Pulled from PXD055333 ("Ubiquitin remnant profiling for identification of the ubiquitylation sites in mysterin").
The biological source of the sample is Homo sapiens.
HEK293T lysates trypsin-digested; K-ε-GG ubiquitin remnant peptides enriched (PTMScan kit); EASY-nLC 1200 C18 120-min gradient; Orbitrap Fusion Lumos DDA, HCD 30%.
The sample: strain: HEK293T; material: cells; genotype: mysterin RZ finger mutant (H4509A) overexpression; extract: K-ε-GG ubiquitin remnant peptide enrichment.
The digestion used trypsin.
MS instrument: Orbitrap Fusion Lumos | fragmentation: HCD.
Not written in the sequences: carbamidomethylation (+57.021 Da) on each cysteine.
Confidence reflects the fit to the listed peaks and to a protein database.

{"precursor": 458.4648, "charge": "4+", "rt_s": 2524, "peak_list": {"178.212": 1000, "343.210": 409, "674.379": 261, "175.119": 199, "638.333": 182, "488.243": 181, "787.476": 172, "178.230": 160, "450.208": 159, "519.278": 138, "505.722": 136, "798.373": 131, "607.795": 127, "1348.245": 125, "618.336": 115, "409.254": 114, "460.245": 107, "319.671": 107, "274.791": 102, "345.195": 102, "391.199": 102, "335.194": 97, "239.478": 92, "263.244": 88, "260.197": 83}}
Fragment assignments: {"175.119": "y1 +R", "343.210": "y3 +PA", "638.333": "y6 +SAH", "319.671": "y6++", "798.373": "y7 +C", "450.208": "y8++ +T", "391.199": "b3 +KFD", "488.243": "b4 +P", "505.722": "y9-NH3++"}
Proposed peptide: KFDPMGQQTCSAHPAR 0.90
Mods: only the fixed ones | Elemental formula: C76H119N25O24S2 | Calculated monoisotopic mass: 1829.8301 Da | Bond coverage: 7 of 15 | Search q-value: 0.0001 | Neutral mass: 1829.830 Da | Order not shown by the fragments: K1-D3, M5-Q8, S11-H13, P14-A15